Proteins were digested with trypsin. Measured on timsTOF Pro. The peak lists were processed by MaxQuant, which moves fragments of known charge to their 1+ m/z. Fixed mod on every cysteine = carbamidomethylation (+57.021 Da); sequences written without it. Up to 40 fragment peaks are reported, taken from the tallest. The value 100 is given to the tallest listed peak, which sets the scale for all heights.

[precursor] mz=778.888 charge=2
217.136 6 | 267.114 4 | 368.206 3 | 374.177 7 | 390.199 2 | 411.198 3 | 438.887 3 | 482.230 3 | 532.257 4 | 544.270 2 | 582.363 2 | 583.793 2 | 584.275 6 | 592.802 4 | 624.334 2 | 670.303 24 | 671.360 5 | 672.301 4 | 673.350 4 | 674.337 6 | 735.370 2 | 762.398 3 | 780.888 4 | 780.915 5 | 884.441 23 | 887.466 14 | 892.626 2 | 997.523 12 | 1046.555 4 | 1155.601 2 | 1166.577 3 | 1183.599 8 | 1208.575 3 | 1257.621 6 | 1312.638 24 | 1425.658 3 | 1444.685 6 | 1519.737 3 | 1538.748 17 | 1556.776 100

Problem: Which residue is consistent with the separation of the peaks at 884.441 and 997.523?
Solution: A difference of 113.082 is observed; it matches leucine or isoleucine (L/I), residue mass 113.084.

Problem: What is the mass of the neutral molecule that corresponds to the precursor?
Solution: The m/z less the proton mass (1.00728), all multiplied by 2, is 1555.761 Da.

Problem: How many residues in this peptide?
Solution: 12 residues.

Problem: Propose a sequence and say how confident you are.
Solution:
1) LMEWLK[hydroxyisobutyryl]STDYGK	0.90

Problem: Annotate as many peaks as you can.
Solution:
a2 217.136
b3 374.177
y4 482.230
y9-NH3 2+ 583.793
y6 670.303
b5 673.350
y7 884.441
b6 887.466
y8 997.523
y9-NH3 1166.577
y9 1183.599
y10 1312.638
y11-H2O 1425.658
prec 1556.776

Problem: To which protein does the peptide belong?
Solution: Exocyst complex component 1 (Exoc1, Q8R3S6), residues 391 to 402.

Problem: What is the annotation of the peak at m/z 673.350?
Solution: Assignment for m/z 673.350: b5, i.e. the first 5 residues (LMEWL), charge 1+.

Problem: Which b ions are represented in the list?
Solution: b3, b5 and b6.